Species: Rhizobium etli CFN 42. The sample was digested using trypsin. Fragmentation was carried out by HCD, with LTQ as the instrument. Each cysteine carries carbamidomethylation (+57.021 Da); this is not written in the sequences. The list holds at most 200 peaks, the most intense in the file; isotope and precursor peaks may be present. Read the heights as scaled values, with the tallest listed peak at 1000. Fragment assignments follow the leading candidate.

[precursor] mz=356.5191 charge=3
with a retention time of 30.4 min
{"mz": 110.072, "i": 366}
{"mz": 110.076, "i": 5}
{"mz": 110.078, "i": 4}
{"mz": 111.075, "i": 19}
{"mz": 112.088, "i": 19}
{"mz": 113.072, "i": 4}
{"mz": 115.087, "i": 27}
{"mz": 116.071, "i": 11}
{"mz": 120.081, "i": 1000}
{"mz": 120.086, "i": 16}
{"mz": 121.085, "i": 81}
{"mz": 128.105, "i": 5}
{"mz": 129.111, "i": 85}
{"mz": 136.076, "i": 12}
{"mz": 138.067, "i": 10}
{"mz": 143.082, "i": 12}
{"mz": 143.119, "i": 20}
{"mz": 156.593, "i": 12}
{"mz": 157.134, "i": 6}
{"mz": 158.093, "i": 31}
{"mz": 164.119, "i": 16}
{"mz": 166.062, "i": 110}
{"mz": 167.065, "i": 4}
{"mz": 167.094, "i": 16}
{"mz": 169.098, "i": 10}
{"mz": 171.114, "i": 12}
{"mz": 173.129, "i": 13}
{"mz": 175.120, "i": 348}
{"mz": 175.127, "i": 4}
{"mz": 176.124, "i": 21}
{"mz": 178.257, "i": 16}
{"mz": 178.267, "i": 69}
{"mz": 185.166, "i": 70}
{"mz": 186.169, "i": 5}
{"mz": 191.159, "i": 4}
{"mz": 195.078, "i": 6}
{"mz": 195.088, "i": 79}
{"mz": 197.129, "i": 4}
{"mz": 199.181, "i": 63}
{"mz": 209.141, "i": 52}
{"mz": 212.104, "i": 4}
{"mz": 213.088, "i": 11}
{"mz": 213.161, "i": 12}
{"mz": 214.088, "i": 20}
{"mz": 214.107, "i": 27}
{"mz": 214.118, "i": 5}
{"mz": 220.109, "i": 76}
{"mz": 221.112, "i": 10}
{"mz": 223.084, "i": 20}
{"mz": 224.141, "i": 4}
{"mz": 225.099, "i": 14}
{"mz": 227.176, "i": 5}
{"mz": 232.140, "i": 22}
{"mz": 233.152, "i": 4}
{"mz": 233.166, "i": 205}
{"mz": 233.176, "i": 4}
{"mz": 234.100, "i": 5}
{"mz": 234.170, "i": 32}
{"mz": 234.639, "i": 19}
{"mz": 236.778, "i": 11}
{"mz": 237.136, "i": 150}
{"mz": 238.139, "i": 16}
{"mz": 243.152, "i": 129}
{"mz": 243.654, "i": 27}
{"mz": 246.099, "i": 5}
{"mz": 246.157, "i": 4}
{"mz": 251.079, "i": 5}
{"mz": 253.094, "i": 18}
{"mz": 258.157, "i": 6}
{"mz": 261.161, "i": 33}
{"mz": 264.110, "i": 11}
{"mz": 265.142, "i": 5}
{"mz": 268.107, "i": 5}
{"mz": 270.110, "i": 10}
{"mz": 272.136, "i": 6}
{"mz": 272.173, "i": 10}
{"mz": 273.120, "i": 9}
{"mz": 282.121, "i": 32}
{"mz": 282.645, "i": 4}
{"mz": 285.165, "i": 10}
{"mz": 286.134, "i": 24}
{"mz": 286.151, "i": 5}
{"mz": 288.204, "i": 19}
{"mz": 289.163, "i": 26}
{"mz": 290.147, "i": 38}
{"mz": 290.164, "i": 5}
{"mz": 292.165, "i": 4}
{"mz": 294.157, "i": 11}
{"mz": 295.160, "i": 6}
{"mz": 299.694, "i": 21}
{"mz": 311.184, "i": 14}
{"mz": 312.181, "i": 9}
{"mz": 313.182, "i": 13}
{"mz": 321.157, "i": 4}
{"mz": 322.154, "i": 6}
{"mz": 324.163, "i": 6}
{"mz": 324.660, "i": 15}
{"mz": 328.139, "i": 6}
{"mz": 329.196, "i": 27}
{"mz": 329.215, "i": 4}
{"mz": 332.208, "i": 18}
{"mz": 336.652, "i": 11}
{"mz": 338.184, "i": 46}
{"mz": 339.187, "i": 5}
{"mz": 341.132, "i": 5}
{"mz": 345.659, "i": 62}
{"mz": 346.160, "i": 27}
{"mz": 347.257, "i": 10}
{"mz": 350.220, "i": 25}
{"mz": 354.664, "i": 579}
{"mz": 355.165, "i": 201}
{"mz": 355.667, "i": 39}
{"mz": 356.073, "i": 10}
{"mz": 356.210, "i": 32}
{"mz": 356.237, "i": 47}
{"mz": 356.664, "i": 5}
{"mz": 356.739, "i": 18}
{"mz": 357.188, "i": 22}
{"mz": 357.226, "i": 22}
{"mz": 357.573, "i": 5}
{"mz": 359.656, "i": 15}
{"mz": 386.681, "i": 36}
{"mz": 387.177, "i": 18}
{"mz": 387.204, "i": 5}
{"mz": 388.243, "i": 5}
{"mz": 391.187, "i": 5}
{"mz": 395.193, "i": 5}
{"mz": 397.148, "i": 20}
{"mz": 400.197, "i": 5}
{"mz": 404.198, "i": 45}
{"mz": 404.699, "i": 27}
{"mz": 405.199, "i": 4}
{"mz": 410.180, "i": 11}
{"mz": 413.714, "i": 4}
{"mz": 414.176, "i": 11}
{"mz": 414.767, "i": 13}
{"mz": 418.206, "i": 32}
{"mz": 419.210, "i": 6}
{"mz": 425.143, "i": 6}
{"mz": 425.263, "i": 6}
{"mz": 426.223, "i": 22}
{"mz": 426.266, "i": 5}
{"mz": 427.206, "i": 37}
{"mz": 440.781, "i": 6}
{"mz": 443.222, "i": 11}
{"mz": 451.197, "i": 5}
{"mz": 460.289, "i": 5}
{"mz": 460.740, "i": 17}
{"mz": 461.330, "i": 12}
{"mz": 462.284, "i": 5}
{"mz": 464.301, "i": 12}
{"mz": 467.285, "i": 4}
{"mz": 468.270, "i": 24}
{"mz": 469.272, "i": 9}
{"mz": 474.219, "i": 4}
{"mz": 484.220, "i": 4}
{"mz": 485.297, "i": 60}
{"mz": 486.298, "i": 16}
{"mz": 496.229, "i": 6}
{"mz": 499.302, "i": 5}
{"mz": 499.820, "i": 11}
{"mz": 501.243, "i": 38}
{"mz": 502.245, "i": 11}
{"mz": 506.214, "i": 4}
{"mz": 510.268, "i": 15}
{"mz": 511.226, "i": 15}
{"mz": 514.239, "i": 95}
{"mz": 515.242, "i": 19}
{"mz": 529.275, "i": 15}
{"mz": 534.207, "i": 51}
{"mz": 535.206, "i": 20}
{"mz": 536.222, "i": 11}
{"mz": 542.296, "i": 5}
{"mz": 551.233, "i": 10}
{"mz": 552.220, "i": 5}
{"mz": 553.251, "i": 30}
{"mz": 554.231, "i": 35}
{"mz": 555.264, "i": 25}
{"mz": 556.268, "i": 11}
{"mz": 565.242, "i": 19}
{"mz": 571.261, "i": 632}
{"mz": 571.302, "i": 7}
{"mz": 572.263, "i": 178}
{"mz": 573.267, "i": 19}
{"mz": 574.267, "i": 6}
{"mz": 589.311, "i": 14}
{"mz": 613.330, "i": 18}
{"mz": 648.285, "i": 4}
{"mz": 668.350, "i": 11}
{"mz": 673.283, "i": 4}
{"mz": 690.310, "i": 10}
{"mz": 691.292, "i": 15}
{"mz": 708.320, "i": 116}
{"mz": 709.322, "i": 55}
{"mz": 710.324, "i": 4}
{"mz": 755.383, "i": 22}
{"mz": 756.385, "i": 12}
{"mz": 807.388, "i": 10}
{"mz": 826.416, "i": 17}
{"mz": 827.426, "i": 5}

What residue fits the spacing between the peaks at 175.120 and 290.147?
The spacing of 115.027 matches aspartate (D), whose residue mass is 115.027.

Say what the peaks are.
| m/z | ion |
|---|---|
| 175.120 | y1 +R |
| 290.147 | y2 +D |
| 427.206 | y3 +H |
| 214.107 | y3^2 |
| 514.239 | y4 +S |
| 571.261 | y5 +G |
| 286.134 | y5^2 |
| 708.320 | y6 +H |
| 354.664 | y6^2 |
| 236.778 | y6^3 |
| 807.388 | y7 +V |
| 404.198 | y7^2 |
| 460.740 | y8^2 +L |
| 261.161 | b2 +FL |
| 158.093 | y1-17 |
| 272.136 | y2-18 |
| 273.120 | y2-17 |
| 410.180 | y3-17 |
| 496.229 | y4-18 |
| 553.251 | y5-18 |
| 554.231 | y5-17 |
| 690.310 | y6-18 |
| 691.292 | y6-17 |
| 345.659 | y6-18^2 |
| 395.193 | y7-18^2 |
| 243.152 | b2-18 |
| 233.166 | a2 |
| 167.094 | internal HG-28 |
| 185.166 | internal LV-28 |
| 195.088 | internal HG |
| 209.141 | internal VH-28 |
| 213.161 | internal LV |
| 225.099 | internal SH |
| 237.136 | internal VH |
| 253.094 | internal HD |
| 264.110 | internal HGS-18 |
| 282.121 | internal HGS |
| 294.157 | internal VHG |
| 350.220 | internal LVH |
| 397.148 | internal GSHD |
| 110.072 | Imm-H |
| 112.088 | Imm-R-17 |
| 120.081 | Imm-F |
| 111.075 | Imm-H iso1 |
| 121.085 | Imm-F iso1 |
| 176.124 | y1 iso1 |
| 186.169 | internal LV-28 iso1 |
| 234.170 | a2 iso1 |
| 238.139 | internal VH iso1 |
| 346.160 | y6-18^2 iso1 |
| 355.165 | y6^2 iso1 |
| 355.667 | y6^2 iso2 |
| 404.699 | y7^2 iso1 |
| 405.199 | y7^2 iso2 |
| 515.242 | y4 iso1 |
| 572.263 | y5 iso1 |
| 573.267 | y5 iso2 |
| 574.267 | y5 iso3 |
| 709.322 | y6 iso1 |
| 710.324 | y6 iso2 |

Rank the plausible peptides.
FLVHGSHDR, near certain
Probable co-eluting peptide: VAAASIEHNR (3+, m/z 356.53): b2 171.114, y2 289.163, y3 426.223, y4 555.264, y5 668.350, y6 755.383, y7 826.416